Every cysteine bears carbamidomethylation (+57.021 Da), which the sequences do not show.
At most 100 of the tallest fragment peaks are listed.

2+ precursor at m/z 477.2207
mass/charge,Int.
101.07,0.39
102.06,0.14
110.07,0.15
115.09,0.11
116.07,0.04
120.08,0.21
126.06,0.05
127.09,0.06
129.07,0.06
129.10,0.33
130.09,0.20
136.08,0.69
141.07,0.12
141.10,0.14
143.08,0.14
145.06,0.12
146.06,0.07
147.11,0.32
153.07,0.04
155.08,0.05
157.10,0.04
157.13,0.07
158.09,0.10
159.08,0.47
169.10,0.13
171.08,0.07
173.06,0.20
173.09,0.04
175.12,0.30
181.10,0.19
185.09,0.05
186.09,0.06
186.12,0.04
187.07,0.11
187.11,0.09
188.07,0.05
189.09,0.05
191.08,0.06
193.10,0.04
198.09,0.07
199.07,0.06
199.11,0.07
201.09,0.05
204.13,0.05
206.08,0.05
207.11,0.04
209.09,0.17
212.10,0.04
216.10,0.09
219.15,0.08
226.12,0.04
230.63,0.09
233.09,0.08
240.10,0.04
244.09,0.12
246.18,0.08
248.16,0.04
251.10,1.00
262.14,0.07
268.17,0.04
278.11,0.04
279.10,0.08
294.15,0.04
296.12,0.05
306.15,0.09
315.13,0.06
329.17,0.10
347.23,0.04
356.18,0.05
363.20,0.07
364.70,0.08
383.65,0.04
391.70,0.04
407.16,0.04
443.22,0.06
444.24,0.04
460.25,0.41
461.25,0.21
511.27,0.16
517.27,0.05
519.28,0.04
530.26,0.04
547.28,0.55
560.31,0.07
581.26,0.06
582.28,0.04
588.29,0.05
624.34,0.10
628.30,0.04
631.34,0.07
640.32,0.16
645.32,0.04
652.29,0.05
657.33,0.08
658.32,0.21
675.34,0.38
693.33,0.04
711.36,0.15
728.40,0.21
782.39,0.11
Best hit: DYQSPSTR (prob. 0.98)
Modifications: none
Elemental formula: C39H60N12O16
Bond coverage: 5 of 7
Protein's organism: Chlorella vulgaris
Assigned peaks:
Imm-Q: 101.07
Imm-Y: 136.08
y1-NH3: 158.09
y1: 175.12
y4 2+: 230.63
a2: 251.10
b2: 279.10
y6-H2O 2+: 329.17
y3: 363.20
b3: 407.16
y4-NH3: 443.22
y4: 460.25
y5-NH3: 530.26
y5: 547.28
y6-H2O: 657.33
y6-NH3: 658.32
y6: 675.34

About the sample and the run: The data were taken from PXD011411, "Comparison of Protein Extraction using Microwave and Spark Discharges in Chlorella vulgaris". The sample material stems from Chlorella vulgaris. The study compares protein extraction from the green alga Chlorella vulgaris by classical microwave treatment and by a self-developed spark discharge (plasma), and looks at protein modifications to judge which method is gentler. Proteins were recovered from the supernatant and the pellet, processed either directly after treatment or after 2 h incubation on ice. Sample conditions: material: whole cells; treatment: spark discharge; extract: pellet; time: directly processed. Peptides were produced with trypsin as the protease. The spectra come from Q Exactive, and fragmentation was by HCD.